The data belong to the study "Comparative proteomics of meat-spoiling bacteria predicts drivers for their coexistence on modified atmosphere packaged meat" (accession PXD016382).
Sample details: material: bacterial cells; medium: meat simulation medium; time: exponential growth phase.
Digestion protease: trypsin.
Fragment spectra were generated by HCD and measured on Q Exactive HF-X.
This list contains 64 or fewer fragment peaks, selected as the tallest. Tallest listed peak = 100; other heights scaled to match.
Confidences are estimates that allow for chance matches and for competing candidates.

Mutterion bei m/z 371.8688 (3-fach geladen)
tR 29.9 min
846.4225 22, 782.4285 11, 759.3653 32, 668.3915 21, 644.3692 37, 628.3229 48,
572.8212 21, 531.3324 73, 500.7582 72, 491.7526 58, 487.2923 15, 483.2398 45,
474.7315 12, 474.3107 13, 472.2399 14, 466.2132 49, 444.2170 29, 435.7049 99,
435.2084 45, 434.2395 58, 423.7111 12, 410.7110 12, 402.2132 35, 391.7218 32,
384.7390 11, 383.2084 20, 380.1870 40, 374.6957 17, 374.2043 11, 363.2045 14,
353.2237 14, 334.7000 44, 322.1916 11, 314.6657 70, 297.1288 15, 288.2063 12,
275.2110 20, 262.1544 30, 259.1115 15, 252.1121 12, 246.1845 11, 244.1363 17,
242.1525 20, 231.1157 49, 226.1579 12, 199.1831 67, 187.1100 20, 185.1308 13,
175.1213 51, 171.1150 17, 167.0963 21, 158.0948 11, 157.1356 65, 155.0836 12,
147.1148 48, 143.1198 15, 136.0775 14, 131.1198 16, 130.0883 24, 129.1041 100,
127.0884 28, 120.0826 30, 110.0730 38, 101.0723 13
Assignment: LLQMH(+57.02)ATSR (0.90)
Monoisotopic mass: 1112.5761 Da
Precursor mass error: +7.6 ppm
Precursor neutral mass: 1112.585 Da
Residues the ladder does not order: none
Fragment assignments:
846.4225 22 n/a, 782.4285 11 n/a, 759.3653 32 y6, 668.3915 21 n/a, 644.3692 37 n/a, 628.3229 48 y5,
572.8212 21 n/a, 531.3324 73 n/a, 500.7582 72 y8++, 491.7526 58 y8-H2O++, 487.2923 15 n/a, 483.2398 45 n/a,
474.7315 12 n/a, 474.3107 13 n/a, 472.2399 14 n/a, 466.2132 49 n/a, 444.2170 29 y7++, 435.7049 99 y7-NH3++,
435.2084 45 y7-H2O++, 434.2395 58 y4, 423.7111 12 n/a, 410.7110 12 n/a, 402.2132 35 n/a, 391.7218 32 n/a,
384.7390 11 n/a, 383.2084 20 n/a, 380.1870 40 y6++, 374.6957 17 n/a, 374.2043 11 n/a, 363.2045 14 y3,
353.2237 14 n/a, 334.7000 44 n/a, 322.1916 11 n/a, 314.6657 70 y5++, 297.1288 15 n/a, 288.2063 12 n/a,
275.2110 20 n/a, 262.1544 30 y2, 259.1115 15 n/a, 252.1121 12 n/a, 246.1845 11 n/a, 244.1363 17 n/a,
242.1525 20 LQ internal, 231.1157 49 n/a, 226.1579 12 n/a, 199.1831 67 a2, 187.1100 20 n/a, 185.1308 13 n/a,
175.1213 51 y1, 171.1150 17 n/a, 167.0963 21 n/a, 158.0948 11 y1-NH3, 157.1356 65 n/a, 155.0836 12 n/a,
147.1148 48 n/a, 143.1198 15 n/a, 136.0775 14 n/a, 131.1198 16 n/a, 130.0883 24 n/a, 129.1041 100 n/a,
127.0884 28 n/a, 120.0826 30 n/a, 110.0730 38 imm(H), 101.0723 13 imm(Q)